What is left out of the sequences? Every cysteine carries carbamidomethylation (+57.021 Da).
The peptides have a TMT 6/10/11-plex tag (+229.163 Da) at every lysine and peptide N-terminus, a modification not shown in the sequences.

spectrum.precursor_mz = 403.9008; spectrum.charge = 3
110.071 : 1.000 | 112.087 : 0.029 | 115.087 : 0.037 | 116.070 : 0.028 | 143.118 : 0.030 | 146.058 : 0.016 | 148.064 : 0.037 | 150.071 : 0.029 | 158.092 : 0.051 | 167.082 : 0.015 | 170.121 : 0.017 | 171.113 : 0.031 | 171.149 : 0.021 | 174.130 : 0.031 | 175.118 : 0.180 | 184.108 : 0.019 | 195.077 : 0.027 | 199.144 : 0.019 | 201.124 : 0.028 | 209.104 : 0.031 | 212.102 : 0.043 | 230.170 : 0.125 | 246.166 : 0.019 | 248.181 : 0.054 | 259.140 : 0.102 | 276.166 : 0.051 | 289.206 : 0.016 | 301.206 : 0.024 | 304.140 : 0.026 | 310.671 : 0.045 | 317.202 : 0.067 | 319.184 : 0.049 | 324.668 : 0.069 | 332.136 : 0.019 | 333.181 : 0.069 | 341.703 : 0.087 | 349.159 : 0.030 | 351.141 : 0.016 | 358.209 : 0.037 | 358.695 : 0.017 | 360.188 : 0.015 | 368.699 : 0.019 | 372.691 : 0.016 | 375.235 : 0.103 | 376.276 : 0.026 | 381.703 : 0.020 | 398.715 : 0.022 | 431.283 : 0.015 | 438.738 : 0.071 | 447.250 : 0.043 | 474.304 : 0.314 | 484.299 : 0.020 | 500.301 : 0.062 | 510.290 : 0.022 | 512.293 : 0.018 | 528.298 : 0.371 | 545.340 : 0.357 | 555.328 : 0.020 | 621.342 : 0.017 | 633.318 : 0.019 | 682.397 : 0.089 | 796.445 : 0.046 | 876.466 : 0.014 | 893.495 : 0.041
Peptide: unassigned
Neutral mass: 1208.681 Da

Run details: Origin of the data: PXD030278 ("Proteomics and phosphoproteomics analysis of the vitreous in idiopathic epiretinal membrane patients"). The analysed material came from Homo sapiens. Recorded for this sample: material: vitreous humor. The proteins were cleaved with trypsin. Mass spectrometer Orbitrap Exploris 480, fragmentation HCD.